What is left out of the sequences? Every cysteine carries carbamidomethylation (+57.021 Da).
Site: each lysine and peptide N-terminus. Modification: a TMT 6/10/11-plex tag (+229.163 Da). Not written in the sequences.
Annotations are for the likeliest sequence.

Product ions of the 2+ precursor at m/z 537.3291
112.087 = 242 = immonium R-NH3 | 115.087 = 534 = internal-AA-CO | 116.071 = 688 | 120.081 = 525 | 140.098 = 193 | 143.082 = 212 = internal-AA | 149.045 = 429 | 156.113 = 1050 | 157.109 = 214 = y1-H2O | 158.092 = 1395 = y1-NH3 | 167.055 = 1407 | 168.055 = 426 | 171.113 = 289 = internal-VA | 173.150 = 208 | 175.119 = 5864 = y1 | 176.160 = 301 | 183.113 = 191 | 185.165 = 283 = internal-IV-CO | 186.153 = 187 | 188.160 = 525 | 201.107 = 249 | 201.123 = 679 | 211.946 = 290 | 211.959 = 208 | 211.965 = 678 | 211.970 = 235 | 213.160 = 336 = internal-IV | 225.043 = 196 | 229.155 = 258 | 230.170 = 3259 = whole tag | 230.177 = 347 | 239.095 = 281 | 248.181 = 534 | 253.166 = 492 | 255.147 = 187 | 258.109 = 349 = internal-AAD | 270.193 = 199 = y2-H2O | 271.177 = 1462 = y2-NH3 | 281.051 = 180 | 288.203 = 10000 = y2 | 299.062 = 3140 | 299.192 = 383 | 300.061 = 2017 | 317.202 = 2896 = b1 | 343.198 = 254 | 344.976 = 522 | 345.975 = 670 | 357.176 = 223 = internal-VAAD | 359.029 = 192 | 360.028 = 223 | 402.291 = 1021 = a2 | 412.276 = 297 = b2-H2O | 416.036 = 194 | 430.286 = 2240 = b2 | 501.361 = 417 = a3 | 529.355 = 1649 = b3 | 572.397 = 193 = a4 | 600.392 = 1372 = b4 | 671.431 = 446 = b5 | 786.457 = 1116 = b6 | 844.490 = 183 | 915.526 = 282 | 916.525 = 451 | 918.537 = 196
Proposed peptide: SIVAADIR, 0.99
Modifications: only the fixed ones; Chemical formula: C44[13C]4H85N12[15N]O14; Precursor mass error: -0.7 ppm; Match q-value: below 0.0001; From protein: Small ovary, isoform A (sov, Q9W3W6); Protein positions: 2993-3000; Species: Drosophila melanogaster

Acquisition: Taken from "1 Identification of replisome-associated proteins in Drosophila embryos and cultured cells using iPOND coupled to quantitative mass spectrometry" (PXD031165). Source species: Drosophila melanogaster. The sample: material: whole embryos; time: 3-5 h after egg laying (post-MZT); extract: iPOND streptavidin pull-down of EdU-labelled nascent chromatin; multiplexed conditions: EdU pulse and thymidine chase replicates. Proteolysis: trypsin. The fragmentation method was HCD.